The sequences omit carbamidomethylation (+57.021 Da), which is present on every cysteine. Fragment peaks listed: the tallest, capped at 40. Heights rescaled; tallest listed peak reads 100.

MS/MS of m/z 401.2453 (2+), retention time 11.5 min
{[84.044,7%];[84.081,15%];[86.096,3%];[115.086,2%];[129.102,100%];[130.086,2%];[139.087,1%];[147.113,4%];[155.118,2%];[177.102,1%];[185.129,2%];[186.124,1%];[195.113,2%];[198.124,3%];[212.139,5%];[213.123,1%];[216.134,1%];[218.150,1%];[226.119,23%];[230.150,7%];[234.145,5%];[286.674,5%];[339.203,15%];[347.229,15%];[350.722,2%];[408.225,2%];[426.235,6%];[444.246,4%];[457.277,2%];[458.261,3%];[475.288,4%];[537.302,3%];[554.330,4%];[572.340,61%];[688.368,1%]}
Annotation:
- y1, 147.113
- y2, 234.145
- y3, 347.229
- y4, 475.288
- y5, 572.340
- y5++, 286.674
- y6++, 350.722
- b2, 230.150
- y1-H2O, 129.102
- y1-NH3, 130.086
- y2-H2O, 216.134
- y4-H2O, 457.277
- y4-NH3, 458.261
- y5-H2O, 554.330
- b2-H2O, 212.139
- b2-NH3, 213.123
- internal PQL, 339.203
- internal PQLS, 426.235
- immonium Q-NH3, 84.044
- immonium K-NH3, 84.081
- immonium L/I, 86.096
Likeliest peptide: TKPQLSK [99%]
Mods: none
Chemical formula: C35H64N10O11
Share of listed intensity explained: 84%
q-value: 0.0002
Protein: Uncharacterized protein (KIW84_071393, A0A9D4VKF0)
Protein positions: 278-284
Taxon: Pisum sativum
Stretches of unproven order: none

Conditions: The material is from Lathyrus oleraceus. The study asks how lipids move from the chloroplast envelope to the thylakoid membrane, testing for direct membrane contacts. Pea chloroplast membranes were split into inner envelope and thylakoid fractions and then separated on continuous sucrose gradients. Serial gradient fractions were profiled by proteomics to find proteins enriched in an intermediate-density membrane population. Conditions of this sample: material: chloroplast membrane fraction; extract: sucrose gradient membrane fraction, in-gel tryptic digest. Digestion of the proteins employed trypsin. The instrument was Orbitrap Eclipse.